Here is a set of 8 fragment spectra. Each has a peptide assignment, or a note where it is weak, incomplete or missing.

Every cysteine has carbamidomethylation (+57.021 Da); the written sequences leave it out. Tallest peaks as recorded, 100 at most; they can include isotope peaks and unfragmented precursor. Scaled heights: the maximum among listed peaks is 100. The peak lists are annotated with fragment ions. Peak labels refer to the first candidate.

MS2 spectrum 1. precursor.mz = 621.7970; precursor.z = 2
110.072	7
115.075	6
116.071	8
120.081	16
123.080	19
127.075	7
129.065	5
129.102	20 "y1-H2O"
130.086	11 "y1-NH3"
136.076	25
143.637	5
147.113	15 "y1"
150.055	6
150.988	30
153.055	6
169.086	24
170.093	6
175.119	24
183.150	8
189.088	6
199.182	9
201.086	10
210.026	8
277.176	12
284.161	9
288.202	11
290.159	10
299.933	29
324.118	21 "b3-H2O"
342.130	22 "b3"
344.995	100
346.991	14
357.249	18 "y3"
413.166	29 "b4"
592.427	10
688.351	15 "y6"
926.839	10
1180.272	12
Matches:
  [Gln->pyro-Glu]-QTEAAADSEPLK (0.90)
Modified residues: cyclisation to pyroglutamate on the N-terminus

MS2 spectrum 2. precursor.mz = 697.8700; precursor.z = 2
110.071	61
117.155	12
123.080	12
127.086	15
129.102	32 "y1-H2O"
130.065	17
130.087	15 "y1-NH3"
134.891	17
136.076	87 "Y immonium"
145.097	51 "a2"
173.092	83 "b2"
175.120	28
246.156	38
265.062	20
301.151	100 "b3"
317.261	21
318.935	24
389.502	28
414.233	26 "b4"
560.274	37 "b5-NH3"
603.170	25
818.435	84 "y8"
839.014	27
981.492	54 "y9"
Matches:
  TAQIYSQIQTGGK (0.90)
Modified residues: none

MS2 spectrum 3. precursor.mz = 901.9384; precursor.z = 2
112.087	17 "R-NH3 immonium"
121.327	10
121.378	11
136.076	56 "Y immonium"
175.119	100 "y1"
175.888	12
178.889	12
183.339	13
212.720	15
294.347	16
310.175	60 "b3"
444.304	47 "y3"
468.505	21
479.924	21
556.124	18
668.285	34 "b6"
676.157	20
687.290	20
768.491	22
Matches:
  [Gln->pyro-Glu]-QVVENDYQVEGDLRR (0.90)
Modified residues: cyclisation to pyroglutamate on the N-terminus; Source protein: Small ribosomal subunit protein uS13 (rpsM, Q31L28)

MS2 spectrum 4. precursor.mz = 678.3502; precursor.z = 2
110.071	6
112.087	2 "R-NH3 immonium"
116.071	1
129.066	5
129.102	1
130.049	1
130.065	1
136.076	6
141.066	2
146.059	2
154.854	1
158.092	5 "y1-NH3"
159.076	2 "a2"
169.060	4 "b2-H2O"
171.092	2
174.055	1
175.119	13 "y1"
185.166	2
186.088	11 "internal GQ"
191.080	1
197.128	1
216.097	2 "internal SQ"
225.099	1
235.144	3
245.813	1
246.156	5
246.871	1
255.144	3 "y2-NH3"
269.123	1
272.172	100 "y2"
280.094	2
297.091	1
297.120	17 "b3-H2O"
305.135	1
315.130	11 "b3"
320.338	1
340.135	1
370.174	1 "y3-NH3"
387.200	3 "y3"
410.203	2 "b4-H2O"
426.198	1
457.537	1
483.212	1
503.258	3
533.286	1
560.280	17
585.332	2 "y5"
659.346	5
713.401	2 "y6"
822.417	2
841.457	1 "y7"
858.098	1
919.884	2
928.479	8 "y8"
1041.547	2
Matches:
  EGQLSQQVVDPR (0.99)
Modified residues: none

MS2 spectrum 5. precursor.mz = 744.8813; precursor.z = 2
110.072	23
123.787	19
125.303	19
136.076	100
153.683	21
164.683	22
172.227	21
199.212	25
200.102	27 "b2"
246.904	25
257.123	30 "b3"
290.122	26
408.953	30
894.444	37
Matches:
  AQGLSVGGSLVEEDK (0.60)

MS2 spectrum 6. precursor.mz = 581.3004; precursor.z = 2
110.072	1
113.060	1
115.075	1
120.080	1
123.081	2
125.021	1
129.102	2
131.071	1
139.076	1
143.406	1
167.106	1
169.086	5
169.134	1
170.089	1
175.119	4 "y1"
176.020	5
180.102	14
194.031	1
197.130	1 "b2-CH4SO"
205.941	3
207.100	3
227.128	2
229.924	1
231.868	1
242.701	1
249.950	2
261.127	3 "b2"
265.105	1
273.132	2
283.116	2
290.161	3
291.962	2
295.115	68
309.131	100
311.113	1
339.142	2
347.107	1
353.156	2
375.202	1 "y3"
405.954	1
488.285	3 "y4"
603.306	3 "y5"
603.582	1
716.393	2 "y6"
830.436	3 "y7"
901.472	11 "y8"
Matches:
  IM[Oxidation]ANLDIAER (0.90)
Modified residues: oxidation on M2

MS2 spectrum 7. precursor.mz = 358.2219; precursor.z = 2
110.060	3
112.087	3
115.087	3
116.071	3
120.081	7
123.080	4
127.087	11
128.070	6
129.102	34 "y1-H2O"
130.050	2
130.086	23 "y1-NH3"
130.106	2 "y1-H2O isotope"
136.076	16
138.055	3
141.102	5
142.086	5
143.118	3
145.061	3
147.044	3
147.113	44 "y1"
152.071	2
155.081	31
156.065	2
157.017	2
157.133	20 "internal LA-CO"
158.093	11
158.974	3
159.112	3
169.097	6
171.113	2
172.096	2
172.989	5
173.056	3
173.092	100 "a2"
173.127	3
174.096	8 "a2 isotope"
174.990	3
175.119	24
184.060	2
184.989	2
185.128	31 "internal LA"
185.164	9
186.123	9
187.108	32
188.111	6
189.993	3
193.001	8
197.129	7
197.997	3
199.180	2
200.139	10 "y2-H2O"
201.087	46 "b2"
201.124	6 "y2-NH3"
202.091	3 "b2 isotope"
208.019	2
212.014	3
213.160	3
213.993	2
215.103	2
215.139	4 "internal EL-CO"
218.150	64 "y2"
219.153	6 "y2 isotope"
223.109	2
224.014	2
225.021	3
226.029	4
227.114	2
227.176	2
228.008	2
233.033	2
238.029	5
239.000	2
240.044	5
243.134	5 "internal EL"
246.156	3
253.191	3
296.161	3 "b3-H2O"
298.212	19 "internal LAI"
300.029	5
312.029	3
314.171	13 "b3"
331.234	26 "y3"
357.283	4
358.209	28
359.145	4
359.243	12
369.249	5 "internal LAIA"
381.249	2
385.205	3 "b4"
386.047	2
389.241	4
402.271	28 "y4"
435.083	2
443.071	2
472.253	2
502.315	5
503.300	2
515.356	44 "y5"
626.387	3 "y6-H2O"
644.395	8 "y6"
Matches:
  AELAIAK (0.99)
Modified residues: none

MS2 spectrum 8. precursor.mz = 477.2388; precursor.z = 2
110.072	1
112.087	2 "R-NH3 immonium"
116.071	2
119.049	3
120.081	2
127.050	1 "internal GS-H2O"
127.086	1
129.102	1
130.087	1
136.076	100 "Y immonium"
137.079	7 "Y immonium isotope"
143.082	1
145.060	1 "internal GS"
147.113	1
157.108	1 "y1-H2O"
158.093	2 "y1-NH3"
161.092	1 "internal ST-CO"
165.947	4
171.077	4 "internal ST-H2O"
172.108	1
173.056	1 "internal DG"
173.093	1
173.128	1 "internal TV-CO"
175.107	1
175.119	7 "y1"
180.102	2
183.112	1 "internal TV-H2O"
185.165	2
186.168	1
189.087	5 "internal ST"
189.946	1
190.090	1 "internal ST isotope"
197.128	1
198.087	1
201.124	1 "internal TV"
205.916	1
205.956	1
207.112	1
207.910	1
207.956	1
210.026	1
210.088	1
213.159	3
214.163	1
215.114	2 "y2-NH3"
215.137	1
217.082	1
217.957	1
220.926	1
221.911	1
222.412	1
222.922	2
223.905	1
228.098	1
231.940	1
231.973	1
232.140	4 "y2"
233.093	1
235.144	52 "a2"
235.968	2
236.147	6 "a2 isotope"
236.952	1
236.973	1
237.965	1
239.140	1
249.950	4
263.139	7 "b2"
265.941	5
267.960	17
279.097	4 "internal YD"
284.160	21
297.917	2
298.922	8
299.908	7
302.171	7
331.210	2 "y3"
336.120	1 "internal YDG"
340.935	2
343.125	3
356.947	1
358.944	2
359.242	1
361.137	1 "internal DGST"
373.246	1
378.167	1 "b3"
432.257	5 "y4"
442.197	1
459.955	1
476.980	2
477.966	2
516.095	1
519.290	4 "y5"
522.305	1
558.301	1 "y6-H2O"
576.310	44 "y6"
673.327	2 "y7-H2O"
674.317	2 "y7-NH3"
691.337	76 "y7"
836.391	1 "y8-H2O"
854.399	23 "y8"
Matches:
  VYDGSTVGR (0.99)
Modified residues: none; Source protein: Uncharacterized AAA domain-containing protein ycf46 (Synpcc7942_0417, Q31R70)

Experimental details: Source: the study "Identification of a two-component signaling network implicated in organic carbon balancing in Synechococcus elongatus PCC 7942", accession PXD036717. Species sampled: Synechococcus elongatus PCC 7942 = FACHB-805. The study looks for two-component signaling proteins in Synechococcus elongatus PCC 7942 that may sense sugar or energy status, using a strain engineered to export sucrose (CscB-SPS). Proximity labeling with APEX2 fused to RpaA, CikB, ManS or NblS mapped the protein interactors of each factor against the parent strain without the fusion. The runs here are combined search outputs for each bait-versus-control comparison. Proteolysis: trypsin. The instrument used was Q Exactive. Multiply charged fragments may be listed at their singly charged m/z, since the data were charge-deconvoluted.